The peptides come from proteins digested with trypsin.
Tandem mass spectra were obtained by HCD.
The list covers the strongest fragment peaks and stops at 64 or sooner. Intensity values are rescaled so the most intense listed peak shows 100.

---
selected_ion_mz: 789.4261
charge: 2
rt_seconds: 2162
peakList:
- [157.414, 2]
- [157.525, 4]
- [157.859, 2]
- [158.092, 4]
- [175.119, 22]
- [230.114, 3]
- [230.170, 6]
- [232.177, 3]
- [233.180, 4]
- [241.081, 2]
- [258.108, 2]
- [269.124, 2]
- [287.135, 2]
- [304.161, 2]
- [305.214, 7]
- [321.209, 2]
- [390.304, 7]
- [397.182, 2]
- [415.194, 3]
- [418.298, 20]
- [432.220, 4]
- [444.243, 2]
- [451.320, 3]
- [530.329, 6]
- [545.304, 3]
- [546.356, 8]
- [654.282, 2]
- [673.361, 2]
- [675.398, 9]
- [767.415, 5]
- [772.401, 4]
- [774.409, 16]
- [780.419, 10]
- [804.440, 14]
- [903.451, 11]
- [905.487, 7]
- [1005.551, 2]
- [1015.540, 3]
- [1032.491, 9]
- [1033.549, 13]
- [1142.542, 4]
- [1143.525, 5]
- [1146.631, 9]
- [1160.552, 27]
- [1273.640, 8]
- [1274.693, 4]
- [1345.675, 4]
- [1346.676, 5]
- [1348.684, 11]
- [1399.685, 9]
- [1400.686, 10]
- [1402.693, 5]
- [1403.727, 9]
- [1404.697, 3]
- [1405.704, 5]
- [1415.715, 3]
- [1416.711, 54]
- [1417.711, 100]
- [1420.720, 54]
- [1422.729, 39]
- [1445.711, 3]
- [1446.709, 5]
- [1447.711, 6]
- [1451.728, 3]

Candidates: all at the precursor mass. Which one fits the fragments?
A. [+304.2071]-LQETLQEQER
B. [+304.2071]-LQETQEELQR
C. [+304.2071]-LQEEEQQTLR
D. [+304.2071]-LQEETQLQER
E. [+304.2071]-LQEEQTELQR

D, which is [+304.2071]-LQEETQLQER. Match counts for b and y ions: 12 for A, 10 for B, 10 for C, 18 for D and 12 for E.

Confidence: confident
Assignments: y1 175.119 | y2 304.161 | y3 432.220 | y4 545.304 | y5 673.361 | y6 774.409 | y7 903.451 | y8 1032.491 | y9 1160.552 | b1 418.298 | b2 546.356 | b3 675.398 | b4 804.440 | b5 905.487 | b6 1033.549 | b7 1146.631 | b8 1274.693 | b9 1403.727 | y1-NH3 158.092 | y2-NH3 287.135 | y3-NH3 415.194 | y9-H2O 1142.542 | y9-NH3 1143.525 | b6-H2O 1015.540 | a1 390.304 | a6 1005.551 | parent-H2O^2+ 780.419 | tag ion 305.214